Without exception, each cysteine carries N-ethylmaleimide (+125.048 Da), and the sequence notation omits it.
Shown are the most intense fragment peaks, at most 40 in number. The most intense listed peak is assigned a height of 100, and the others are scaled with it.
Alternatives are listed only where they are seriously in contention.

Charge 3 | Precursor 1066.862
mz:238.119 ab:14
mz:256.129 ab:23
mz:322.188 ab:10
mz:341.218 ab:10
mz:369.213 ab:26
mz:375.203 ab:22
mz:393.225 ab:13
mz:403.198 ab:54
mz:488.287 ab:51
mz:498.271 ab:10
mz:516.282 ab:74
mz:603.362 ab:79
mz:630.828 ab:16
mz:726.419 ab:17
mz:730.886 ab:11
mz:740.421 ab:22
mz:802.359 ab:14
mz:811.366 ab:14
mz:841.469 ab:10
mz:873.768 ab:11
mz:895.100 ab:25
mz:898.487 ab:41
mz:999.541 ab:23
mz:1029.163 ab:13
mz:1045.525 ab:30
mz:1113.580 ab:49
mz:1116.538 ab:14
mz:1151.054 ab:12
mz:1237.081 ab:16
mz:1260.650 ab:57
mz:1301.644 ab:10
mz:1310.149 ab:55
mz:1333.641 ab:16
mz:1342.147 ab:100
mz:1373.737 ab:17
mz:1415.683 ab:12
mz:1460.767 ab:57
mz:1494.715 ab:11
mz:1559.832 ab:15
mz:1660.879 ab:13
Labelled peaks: {"y2": 322.188, "y3": 393.225, "y5": 603.362, "y6": 740.421, "y7": 841.469, "y8": 898.487, "y9": 999.541, "y10": 1113.580, "y11": 1260.650, "y11++": 630.828, "y12": 1373.737, "y13": 1460.767, "y13++": 730.886, "y14": 1559.832, "y15": 1660.879, "y21++": 1151.054, "y23++": 1237.081, "y25++": 1342.147, "y26++": 1415.683, "y28++": 1494.715, "y29+++": 1029.163, "b4": 369.213, "b5": 516.282, "b7": 726.419, "b11": 1116.538, "y25-CH4SO++": 1310.149, "y25-NH3++": 1333.641, "b5-H2O": 498.271, "a4": 341.218, "a5": 488.287, "precursor-CH4SO+++": 1045.525, "internal PSA-H2O": 238.119, "internal PSA": 256.129, "internal LFN": 375.203, "internal PSAF": 403.198}
Peptide matches:
* IPSAFPLGDAM[Oxidation]SM[Oxidation]STTVSLFNTGTHPLAFR, confident, 99%
Monoisotopic mass: 3197.5526 Da | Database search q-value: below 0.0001 | Source protein: Uncharacterized protein DmX (Rbcn-3A, Q24593) | Location: 631-660 | Residues the ladder does not order: S3-A4, P6-L7, G8-D9, A10-M11, S12-T15, P26-L27, F29-R30

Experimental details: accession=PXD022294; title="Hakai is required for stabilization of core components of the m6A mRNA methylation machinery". organism=Drosophila melanogaster. Sample conditions: strain: S2R+; material: cells; genotype: control knockdown (lacZ dsRNA). Digestion was done with trypsin. Instrument = Q Exactive Plus; fragmentation = HCD.